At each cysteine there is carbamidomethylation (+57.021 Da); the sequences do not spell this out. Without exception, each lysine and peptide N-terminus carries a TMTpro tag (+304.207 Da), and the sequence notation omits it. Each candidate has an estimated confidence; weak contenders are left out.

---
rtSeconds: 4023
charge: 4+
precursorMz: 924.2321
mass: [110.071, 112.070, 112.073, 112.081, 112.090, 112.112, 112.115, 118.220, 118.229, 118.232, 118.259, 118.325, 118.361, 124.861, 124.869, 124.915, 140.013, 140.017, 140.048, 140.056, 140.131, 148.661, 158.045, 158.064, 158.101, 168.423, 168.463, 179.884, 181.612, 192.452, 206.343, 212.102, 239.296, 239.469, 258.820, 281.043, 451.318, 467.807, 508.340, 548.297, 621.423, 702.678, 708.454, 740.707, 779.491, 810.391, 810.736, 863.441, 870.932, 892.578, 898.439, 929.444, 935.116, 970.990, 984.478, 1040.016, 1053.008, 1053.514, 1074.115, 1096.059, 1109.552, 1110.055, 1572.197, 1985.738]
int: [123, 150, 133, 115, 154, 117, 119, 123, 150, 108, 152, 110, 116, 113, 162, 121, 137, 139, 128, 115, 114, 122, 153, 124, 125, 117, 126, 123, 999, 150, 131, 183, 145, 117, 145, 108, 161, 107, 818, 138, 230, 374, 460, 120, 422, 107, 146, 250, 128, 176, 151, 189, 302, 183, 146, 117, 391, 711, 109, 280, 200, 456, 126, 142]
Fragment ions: 451.318: y1 +K, 508.340: y2 +G, 621.423: y3 +L, 708.454: y4 +S, 779.491: y5 +A, 892.578: y6 +L, 548.297: b2 +EN, 863.441: b5 +LSD, 984.478: b14^2+, 1053.008: b15^2+ +H, 1109.552: b16^2+ +L, 110.071: imm(H), 1053.514: b15^2+ 13C, 1110.055: b16^2+ 13C
Best match: ENLSDYCVLGQRPMHLPNMNQLASLGK
How sure: 0.90
Close rivals: n/a
Modified residues: only the fixed ones
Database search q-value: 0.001
Protein: DNA-binding protein SATB2 (SATB2, Q9UPW6)
Location: 240-266
Observed mass: 3692.899 Da
Residues whose order the peaks leave open: E1-N2, L3-D5, Y6-M14, P17-Q21

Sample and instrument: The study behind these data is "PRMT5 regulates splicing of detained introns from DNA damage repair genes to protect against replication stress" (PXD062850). Sampled organism(s): Homo sapiens. The sample: material: Merkel cell carcinoma cells. Protein cleavage by trypsin. Instrument: Orbitrap Eclipse; fragmentation: HCD.